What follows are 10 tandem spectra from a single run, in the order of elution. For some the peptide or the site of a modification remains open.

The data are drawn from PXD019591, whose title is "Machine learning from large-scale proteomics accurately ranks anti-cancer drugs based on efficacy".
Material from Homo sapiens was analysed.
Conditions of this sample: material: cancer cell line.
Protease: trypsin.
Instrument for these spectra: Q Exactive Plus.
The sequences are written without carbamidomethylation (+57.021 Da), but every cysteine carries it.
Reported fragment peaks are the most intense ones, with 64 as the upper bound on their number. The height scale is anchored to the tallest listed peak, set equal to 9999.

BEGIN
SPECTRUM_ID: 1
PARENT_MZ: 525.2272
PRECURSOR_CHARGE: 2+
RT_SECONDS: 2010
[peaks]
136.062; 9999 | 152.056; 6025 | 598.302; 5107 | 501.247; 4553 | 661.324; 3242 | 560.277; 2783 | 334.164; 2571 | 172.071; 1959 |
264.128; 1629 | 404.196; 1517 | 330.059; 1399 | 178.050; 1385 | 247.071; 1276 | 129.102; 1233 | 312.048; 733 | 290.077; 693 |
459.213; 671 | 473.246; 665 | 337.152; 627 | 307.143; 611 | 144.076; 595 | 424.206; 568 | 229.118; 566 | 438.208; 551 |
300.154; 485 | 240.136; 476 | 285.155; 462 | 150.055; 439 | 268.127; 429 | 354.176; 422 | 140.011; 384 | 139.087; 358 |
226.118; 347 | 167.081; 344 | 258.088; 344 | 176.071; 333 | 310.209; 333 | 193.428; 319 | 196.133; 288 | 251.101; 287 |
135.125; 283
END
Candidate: NGLS[+79.9663]PPPCK
Chance of being right: 99%
Alternatives: none in contention
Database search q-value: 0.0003
Annotation: y2 +CK = 307.143, y3 +P = 404.196, y4 +P = 501.247, y5 +P = 598.302, b2 +NG = 172.071, b3 +L = 285.155, y1-H2O = 129.102, y6-H3PO4^2 = 334.164, b3-NH3 = 268.127, b4-H3PO4 = 354.176, a2 = 144.076

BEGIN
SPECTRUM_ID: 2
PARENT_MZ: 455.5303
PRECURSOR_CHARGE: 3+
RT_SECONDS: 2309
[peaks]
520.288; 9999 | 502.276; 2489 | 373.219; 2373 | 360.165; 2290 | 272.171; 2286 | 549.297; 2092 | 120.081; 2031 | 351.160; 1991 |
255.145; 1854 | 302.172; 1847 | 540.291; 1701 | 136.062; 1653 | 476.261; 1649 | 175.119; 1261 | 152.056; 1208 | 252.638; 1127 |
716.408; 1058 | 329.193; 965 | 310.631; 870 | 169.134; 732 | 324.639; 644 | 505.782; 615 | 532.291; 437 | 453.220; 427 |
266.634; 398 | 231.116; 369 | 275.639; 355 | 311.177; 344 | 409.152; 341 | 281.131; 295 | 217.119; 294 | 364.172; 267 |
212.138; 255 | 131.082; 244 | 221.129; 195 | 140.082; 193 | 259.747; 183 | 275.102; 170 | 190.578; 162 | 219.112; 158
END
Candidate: ASS[+79.9663]RS[+79.9663]PVFTPR
Chance of being right: 45%
Alternatives: AS[+79.9663]SRS[+79.9663]PVFTPR, 40%; AS[+79.9663]S[+79.9663]RSPVFTPR, 10%
Annotation for the leading candidate: y1 +R = 175.119, y2 +P = 272.171, y3 +T = 373.219, y4 +F = 520.288, y6 +PV = 716.408, y2-NH3 = 255.145, y4-H2O = 502.276, a2 = 131.082, Imm-F = 120.081

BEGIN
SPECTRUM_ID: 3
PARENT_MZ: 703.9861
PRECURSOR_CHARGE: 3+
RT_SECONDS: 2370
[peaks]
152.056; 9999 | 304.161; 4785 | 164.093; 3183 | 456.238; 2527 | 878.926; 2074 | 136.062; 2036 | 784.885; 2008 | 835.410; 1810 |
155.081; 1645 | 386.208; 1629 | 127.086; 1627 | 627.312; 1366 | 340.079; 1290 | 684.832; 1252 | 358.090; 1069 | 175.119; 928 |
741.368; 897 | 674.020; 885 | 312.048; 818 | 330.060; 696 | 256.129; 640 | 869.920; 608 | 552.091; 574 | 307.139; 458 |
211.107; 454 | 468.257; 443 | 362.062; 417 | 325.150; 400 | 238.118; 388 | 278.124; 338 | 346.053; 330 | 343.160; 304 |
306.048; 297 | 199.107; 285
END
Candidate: GPTSTSIDNIDGT[+79.9663]PVRDER
Chance of being right: 99%
Alternatives: none in contention
Annotation: y1 +R = 175.119, y2 +E = 304.161, y6^2 = 386.208, b2 +GP = 155.081, b3 +T = 256.129, b4 +S = 343.160, y8-H3PO4^2 = 456.238, y11-H3PO4^2 = 627.312, y12-H3PO4^2 = 684.832, y13-H3PO4^2 = 741.368, y14-H3PO4^2 = 784.885, y15-H3PO4^2 = 835.410, y16-H3PO4^2 = 878.926, b3-H2O = 238.118, b4-H2O = 325.150, a2 = 127.086, internal PT = 199.107, internal PVRD = 468.257

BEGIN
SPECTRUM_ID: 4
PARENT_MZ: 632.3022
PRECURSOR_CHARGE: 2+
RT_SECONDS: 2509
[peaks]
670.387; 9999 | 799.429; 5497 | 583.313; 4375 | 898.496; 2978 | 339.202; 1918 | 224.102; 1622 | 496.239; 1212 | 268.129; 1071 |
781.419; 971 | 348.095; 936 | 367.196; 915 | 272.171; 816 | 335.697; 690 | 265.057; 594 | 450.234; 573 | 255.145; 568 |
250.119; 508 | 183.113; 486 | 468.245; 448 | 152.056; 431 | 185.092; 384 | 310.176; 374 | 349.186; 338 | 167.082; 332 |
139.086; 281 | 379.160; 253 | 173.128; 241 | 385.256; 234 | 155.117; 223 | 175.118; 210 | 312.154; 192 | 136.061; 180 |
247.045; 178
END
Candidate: S[+79.9663]PTVEPSTLPR
Chance of being right: 98%
Alternatives: none in contention
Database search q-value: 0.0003
Annotation: y1 +R = 175.118, y2 +P = 272.171, y3 +L = 385.256, y6 +PST = 670.387, y6^2 = 335.697, y7 +E = 799.429, y8 +V = 898.496, b2 +S[+79.9663]P = 265.057, y2-NH3 = 255.145, y7-H2O = 781.419, b2-H3PO4 = 167.082, b2-H2O = 247.045, b3-H3PO4 = 268.129, b3-H2O = 348.095, b4-H3PO4 = 367.196, b5-H3PO4 = 496.239, p-H3PO4^2 = 583.313, internal PS = 185.092

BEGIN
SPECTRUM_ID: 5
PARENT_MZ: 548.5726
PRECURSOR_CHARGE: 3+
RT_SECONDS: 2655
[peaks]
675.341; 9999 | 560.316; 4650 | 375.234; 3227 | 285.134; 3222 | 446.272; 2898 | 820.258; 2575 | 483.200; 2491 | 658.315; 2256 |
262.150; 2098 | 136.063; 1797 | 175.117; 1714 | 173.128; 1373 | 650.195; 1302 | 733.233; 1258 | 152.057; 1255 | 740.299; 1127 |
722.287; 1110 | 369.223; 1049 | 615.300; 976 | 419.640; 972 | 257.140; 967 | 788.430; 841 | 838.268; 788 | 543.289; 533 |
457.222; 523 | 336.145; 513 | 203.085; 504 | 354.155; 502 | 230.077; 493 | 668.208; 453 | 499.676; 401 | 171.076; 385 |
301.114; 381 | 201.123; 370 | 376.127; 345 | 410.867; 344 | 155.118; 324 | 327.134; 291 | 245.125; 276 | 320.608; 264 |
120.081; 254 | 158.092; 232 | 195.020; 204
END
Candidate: HFS[+79.9663]ESTSIDNALSR
Chance of being right: 90%
Alternatives: HFSES[+79.9663]TSIDNALSR, 10%
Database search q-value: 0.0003
Annotation for the leading candidate: y1 +R = 175.117, y2 +S = 262.150, y3 +L = 375.234, y4 +A = 446.272, y5 +N = 560.316, y6 +D = 675.341, y7 +I = 788.430, b2 +HF = 285.134, b5 +S[+79.9663]ES = 668.208, y1-NH3 = 158.092, y2-NH3 = 245.125, y5-NH3 = 543.289, y6-NH3 = 658.315, b3-H3PO4 = 354.155, b4-H3PO4 = 483.200, b5-H2O = 650.195, b6-H3PO4^2 = 336.145, b6-H2O^2 = 376.127, b7-H2O = 838.268, b7-H2O^2 = 419.640, a2 = 257.140, internal SI-CO = 173.128, internal SI = 201.123, internal DN = 230.077, internal DNA = 301.114, Imm-F = 120.081

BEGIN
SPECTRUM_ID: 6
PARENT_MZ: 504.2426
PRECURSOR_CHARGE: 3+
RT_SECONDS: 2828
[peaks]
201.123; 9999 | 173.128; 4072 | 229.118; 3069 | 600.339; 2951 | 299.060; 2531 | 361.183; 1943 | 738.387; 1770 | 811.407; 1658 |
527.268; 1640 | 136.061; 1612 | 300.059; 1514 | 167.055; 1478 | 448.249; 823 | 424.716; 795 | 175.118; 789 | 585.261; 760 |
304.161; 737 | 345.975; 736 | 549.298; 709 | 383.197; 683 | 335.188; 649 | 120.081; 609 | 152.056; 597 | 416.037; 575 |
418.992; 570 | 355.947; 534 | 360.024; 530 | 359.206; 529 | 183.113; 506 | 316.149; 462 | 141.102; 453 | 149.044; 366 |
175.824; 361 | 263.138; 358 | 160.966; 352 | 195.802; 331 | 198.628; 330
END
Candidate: DLISLDSS[+79.9663]PAKER
Chance of being right: 85%
Alternatives: DLIS[+79.9663]LDSSPAKER, 5%
Annotation for the leading candidate: y1 +R = 175.118, y2 +E = 304.161, y5 +PAK = 600.339, y10^2 = 585.261, b2 +DL = 229.118, y6-H3PO4^2 = 335.188, a2 = 201.123, internal SLD = 316.149

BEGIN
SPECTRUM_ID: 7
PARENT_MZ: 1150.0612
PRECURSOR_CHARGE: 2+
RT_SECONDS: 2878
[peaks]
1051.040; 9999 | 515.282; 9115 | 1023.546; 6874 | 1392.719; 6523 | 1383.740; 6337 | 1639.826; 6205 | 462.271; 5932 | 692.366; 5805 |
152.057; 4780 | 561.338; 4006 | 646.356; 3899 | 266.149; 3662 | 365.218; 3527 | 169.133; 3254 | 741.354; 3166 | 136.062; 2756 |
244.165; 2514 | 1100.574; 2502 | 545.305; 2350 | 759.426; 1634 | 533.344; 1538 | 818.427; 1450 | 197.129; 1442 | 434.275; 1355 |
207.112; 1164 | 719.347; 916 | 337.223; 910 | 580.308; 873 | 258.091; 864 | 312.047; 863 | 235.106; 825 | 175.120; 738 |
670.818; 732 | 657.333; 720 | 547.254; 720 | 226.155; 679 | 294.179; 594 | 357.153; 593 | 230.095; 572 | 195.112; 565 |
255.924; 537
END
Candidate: VPPAPVPCPPPS[+79.9663]PGPSAVPSSPK
Chance of being right: 90%
Alternatives: none in contention
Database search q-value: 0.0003
Annotation: y2 +PK = 244.165, y5 +PSS = 515.282, y11 = 1023.546, y15^2 = 741.354, b2 +VP = 197.129, b3 +P = 294.179, b4 +A = 365.218, b5 +P = 462.271, b6 +V = 561.338, b8 +PC = 818.427, y2-H2O = 226.155, y15-H3PO4^2 = 692.366, a2 = 169.133, a4 = 337.223, a5 = 434.275, a6 = 533.344, internal PP = 195.112, internal PC-CO = 230.095, internal PC = 258.091, internal PPA = 266.149

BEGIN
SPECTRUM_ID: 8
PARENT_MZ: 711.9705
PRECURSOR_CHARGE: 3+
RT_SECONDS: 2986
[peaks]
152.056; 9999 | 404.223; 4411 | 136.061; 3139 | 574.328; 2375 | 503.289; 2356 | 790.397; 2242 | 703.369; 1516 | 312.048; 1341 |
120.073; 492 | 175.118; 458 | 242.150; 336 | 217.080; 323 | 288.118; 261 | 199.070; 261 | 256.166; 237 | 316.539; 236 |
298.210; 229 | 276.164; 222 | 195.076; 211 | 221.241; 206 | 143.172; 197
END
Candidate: LGASEAAAFDS[+79.9663]DESEAVGATR
Chance of being right: 55%
Alternatives: LGAS[+79.9663]EAAAFDSDESEAVGATR, 35%
Annotation for the leading candidate: y1 +R = 175.118, y2 +T = 276.164, y4 +GA = 404.223, y5 +V = 503.289, y6 +A = 574.328, y7 +E = 703.369, y8 +S = 790.397, b3 +LGA = 242.150, internal SE-H2O = 199.070, internal SE = 217.080, internal ASE = 288.118

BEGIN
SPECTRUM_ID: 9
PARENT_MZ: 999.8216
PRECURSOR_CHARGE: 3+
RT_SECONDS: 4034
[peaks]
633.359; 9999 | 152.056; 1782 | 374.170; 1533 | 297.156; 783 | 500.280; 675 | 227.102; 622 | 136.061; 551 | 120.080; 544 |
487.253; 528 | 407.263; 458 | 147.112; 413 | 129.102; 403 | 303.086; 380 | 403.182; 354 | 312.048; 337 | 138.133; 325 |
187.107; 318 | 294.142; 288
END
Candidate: VSESPSPVTTNTPAQFASVS[+79.9663]PTVPEFLK
Chance of being right: 45%
Alternatives: none of these, 55%
Annotation: y1 +K = 147.112, y3 +FL = 407.263, y5 +PE = 633.359, b2 +VS = 187.107, b4 +ES = 403.182, y1-H2O = 129.102, y9-H3PO4^2 = 500.280, internal PE = 227.102, internal PAQ = 297.156, internal PEF = 374.170, internal PEFL = 487.253, Imm-F = 120.080

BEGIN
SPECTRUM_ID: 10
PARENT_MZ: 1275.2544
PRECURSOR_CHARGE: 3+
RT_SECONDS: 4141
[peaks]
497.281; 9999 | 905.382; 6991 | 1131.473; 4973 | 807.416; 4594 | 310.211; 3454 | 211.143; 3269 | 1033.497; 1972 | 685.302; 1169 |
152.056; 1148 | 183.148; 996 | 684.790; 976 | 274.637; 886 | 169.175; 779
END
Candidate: EHASSCPPSITNSMVDIPIVLINGCPEPGSS[+79.9663]PPQR
Chance of being right: 45%
Alternatives: EHASSCPPSITNSMVDIPIVLINGCPEPGS[+79.9663]SPPQR, 10%; none of these, 45%
Annotation for the leading candidate: y4 = 497.281, y8 = 905.382, y10 +PE = 1131.473, b13^2 = 684.790, y8-H3PO4 = 807.416, y10-H3PO4 = 1033.497, internal IP-CO = 183.148, internal IP = 211.143, internal PIV = 310.211